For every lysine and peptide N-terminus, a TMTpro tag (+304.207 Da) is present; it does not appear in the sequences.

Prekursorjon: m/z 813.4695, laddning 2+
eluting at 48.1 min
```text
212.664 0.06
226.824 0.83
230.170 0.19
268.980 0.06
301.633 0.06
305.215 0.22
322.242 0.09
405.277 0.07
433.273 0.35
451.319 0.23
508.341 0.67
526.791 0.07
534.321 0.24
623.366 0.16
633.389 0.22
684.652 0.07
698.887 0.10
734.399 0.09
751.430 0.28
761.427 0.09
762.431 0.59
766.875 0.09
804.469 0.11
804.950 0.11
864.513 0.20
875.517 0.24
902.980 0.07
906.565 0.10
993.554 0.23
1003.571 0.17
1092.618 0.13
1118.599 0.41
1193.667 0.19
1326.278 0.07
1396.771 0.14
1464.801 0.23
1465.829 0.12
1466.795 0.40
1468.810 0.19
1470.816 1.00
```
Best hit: QTVEIQDGK, 0.99
PTMs: only the fixed ones
Error: -2.3 ppm
Backbone bonds with an ion: 8 of 8
Order taken from the database: none
Peak identities:
* 305.215 = cleaved tag
* 405.277 = a1
* 433.273 = b1
* 451.319 = y1
* 508.341 = y2
* 534.321 = b2
* 623.366 = y3
* 633.389 = b3
* 734.399 = y4-NH3
* 751.430 = y4
* 762.431 = b4
* 804.469 = precursor-H2O^2+
* 804.950 = precursor-NH3^2+
* 864.513 = y5
* 875.517 = b5
* 993.554 = y6
* 1003.571 = b6
* 1092.618 = y7
* 1118.599 = b7
* 1193.667 = y8

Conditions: Digested with trypsin. These spectra were measured on Orbitrap Fusion Lumos.